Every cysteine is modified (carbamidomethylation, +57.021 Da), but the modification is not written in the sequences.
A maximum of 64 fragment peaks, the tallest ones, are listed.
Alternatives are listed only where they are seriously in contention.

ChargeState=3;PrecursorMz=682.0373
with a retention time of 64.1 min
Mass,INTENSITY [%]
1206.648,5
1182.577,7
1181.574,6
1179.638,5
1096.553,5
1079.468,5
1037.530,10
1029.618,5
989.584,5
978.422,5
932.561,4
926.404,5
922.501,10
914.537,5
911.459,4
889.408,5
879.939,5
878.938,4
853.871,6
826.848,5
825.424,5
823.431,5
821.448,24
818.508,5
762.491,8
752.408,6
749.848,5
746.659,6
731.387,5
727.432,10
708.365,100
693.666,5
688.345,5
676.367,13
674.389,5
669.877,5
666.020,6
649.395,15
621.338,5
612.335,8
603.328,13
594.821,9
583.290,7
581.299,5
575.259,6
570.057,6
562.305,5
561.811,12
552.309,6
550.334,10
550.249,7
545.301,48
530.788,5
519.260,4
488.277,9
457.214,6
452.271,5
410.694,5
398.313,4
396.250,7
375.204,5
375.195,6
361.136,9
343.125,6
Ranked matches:
#1 LSHLVVLTSGDTLYGLAER	very high
Modified residues: none | Theoretical neutral mass: 2043.1001 Da | Cleavages seen: 11 of 18 | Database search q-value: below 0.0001 | Protein's organism: Homo sapiens | Neutral mass: 2043.090 Da | Specificity: one end was not made by the enzyme | Order taken from the database: L1-V5, S9-G10, A17-R19
Fragment ions: 708.365 -> y6; 545.301 -> y5; 821.448 -> y7; 649.395 -> b6; 603.328 -> b12-H2O++; 676.367 -> precursor-NH3+++; 561.811 -> b11++; 922.501 -> y8; 1037.530 -> y9; 550.334 -> b5; 488.277 -> y4; 361.136 -> int TSGD; 762.491 -> b7; 612.335 -> b12++; 1182.577 -> y11 13C; 1181.574 -> y11; 375.195 -> y3; 989.584 -> b10-H2O; 932.561 -> b9-H2O; 519.260 -> y9++

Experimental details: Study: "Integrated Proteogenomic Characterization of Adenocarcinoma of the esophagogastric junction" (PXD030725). Species of origin: Homo sapiens. Experimental condition: material: esophagogastric junction tissue. The peptides come from proteins digested with trypsin. Mass spectrometer used: autoflex.